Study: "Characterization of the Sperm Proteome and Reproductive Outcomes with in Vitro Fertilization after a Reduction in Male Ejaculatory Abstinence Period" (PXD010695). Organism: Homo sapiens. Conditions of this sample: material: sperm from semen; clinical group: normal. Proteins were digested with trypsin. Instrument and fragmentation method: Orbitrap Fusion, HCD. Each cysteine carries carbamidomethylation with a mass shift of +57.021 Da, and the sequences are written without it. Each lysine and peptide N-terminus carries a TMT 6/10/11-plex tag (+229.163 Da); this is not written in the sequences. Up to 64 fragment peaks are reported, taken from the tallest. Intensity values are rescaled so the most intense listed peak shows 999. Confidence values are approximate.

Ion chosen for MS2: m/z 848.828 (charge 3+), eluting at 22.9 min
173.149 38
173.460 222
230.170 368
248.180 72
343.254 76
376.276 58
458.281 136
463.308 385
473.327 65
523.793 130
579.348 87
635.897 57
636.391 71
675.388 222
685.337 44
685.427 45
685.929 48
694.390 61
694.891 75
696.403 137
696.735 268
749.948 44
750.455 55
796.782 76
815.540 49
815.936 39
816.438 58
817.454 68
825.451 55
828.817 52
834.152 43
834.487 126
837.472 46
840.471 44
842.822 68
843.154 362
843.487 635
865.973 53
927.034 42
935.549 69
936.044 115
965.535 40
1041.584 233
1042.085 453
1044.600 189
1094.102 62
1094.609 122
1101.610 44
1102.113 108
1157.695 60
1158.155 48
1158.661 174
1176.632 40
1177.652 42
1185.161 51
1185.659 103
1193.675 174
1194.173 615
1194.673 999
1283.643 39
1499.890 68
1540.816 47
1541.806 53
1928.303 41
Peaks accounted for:
| m/z | ion |
|---|---|
| 376.276 | y1 +K |
| 463.308 | y2 +S |
| 675.388 | y4 +PD |
| 523.793 | y7(2+) +TNR |
| 694.390 | y10(2+) +IVE |
| 815.936 | y12(2+) +NE |
| 696.403 | y14(3+) +KV |
| 1101.610 | y15(2+) +D |
| 343.254 | b1 +I |
| 458.281 | b2 +D |
| 815.540 | b3 +K |
| 1157.695 | b6 +VNE |
| 579.348 | b6(2+) |
| 635.897 | b7(2+) +I |
| 685.427 | b8(2+) +V |
| 749.948 | b9(2+) +E |
| 935.549 | b12(2+) +TNR |
| 1041.584 | b14(2+) +PD |
| 927.034 | b12-NH3(2+) |
| 842.822 | precursor-H2O(3+) |
| 843.154 | precursor-NH3(3+) |
| 230.170 | tag ion |
| 685.929 | b8(2+) 13C |
| 694.891 | y10(2+) 13C |
| 696.735 | y14(3+) 13C |
| 750.455 | b9(2+) 13C |
| 816.438 | y12(2+) 13C |
| 843.487 | precursor-NH3(3+) 13C |
| 936.044 | b12(2+) 13C |
| 1042.085 | b14(2+) 13C |
| 1102.113 | y15(2+) 13C |
Best candidate: IDKVNEIVETNRPDSK, 0.99
Mods: only the fixed ones | Molecular formula: C102[13C]12H193N26[15N]3O35 | Monoisotopic mass: 2543.4528 Da | Share of listed intensity explained: 54% | Observed mass: 2543.462 Da